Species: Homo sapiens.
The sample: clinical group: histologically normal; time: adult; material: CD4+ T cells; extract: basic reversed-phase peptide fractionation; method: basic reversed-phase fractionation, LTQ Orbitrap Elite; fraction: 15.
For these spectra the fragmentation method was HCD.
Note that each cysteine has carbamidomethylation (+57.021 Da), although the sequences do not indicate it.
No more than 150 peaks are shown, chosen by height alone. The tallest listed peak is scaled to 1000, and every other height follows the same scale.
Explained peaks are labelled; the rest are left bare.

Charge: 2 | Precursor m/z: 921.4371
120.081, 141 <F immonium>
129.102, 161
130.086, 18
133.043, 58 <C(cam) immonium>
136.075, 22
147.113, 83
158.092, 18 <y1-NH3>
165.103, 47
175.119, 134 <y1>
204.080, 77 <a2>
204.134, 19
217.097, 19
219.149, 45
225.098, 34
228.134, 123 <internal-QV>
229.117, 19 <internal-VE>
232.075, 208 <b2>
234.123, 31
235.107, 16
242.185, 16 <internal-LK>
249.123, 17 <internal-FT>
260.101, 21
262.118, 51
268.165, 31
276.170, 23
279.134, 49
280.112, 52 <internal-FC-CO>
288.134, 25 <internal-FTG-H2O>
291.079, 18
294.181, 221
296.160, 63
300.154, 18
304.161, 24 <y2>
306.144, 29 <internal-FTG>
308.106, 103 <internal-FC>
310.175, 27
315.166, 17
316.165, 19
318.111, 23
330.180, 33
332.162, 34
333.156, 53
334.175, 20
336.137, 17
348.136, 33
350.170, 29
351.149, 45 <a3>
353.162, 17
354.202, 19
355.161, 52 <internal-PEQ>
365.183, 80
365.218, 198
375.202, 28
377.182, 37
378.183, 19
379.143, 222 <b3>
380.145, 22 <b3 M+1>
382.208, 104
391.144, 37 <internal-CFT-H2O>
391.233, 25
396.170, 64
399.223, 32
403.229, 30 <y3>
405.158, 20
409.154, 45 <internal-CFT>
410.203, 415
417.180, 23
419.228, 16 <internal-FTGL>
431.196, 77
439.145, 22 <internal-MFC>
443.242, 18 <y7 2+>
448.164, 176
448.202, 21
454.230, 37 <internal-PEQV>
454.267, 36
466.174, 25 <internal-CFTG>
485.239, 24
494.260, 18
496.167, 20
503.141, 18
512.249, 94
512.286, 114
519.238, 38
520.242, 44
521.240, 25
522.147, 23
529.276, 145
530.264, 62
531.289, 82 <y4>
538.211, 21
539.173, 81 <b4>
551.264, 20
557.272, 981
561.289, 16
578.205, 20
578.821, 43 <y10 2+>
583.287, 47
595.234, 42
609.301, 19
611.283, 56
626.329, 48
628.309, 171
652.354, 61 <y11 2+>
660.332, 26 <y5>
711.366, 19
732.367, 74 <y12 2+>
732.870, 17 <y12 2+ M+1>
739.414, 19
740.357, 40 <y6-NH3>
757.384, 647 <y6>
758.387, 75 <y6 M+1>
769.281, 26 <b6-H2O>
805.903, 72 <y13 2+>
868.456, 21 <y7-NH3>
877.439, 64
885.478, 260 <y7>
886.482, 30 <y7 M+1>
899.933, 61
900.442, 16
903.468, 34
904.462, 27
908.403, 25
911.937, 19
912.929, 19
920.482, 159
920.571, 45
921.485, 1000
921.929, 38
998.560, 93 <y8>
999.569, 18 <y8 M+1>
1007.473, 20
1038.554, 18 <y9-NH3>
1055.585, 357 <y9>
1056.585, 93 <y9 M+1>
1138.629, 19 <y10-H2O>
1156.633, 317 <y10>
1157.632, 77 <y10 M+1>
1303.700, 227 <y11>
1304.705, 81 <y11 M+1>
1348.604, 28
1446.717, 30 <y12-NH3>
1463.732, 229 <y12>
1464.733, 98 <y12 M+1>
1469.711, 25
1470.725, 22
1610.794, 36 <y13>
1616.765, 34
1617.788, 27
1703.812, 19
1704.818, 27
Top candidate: (carb)-GMFCFTGLKPEQVER (99%)
Formula: C80H124N22O24S2
Precursor error: -0.2 ppm
From protein: Aspartate aminotransferase, mitochondrial (GOT2, P00505)
Precursor neutral mass: 1840.860 Da